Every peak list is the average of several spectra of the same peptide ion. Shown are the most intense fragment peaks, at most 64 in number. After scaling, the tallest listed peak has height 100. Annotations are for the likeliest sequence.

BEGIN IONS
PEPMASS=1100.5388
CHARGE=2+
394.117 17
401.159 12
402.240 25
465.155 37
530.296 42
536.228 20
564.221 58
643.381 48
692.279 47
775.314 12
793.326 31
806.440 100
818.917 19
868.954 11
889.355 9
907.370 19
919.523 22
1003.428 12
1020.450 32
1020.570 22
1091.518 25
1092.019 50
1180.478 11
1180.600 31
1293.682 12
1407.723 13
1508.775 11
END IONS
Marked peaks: [(806.44, "y6"), (564.22, "b5"), (1092.02, "p-NH3++"), (643.38, "y5"), (692.28, "b6"), (530.30, "y4"), (465.16, "b4"), (1020.45, "b9"), (793.33, "b7"), (1180.60, "y9"), (402.24, "y3"), (1091.52, "p-H2O++"), (1020.57, "y8"), (919.52, "y7"), (536.23, "a5"), (907.37, "b8"), (818.92, "y13++"), (394.12, "b3"), (1407.72, "y11"), (401.16, "int DDAV"), (1293.68, "y10"), (1003.43, "b9-NH3"), (775.31, "b7-H2O"), (1180.48, "b10"), (1508.78, "y12"), (889.36, "b8-H2O")]
First choice: YDDAVQTNLC[Carbamidomethyl]TIYLQQVR
Conf.: 99%
Modified residues: carbamidomethylation on C10
Intensity explained: 99%

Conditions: The analysed material came from Zea mays. Acquired with CID fragmentation.